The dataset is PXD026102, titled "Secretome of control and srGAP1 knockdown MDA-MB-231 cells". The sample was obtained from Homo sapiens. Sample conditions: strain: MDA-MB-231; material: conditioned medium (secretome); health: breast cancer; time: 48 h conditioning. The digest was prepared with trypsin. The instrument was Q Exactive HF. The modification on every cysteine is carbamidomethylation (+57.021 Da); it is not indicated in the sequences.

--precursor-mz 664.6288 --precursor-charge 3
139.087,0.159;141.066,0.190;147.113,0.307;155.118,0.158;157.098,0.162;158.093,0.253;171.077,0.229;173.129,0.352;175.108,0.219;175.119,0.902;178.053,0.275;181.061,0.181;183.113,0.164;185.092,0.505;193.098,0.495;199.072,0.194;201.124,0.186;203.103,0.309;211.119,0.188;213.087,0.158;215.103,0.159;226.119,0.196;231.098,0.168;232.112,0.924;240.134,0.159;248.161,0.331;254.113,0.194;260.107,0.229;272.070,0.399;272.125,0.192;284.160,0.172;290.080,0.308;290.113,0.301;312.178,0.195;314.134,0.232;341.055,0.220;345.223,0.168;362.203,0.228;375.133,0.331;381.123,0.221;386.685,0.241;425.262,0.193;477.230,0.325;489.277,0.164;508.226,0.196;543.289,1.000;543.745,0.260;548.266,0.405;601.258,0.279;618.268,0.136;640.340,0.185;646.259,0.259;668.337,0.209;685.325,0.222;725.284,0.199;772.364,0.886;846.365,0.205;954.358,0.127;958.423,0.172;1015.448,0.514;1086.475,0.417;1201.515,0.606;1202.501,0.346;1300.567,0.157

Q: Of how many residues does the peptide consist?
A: The peptide has 19 residues.

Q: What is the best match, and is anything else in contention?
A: LSTTECVDAGGESHAN(+0.98)NTK [0.90] / LSTTECVDAGGESHANN(+0.98)TK [0.05]
Localization is not certain.

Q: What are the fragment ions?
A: 147.113 = y(1)+; 173.129 = a(2)+; 183.113 = b(2)-H2O+; 201.124 = b(2)+; 248.161 = y(2)+; 284.160 = b(3)-H2O+; 362.203 = y(3)+; 375.133 = int. CVD; 386.685 = y(7)++; 477.230 = y(4)+; 508.226 = y(10)++; 543.745 = y(11)++; 548.266 = y(5)+; 601.258 = y(12)++; 685.325 = y(6)+; 772.364 = y(7)+; 958.423 = y(9)+; 1015.448 = y(10)+; 1086.475 = y(11)+; 1201.515 = y(12)+; 1202.501 = b(12)-H2O+; 1300.567 = y(13)+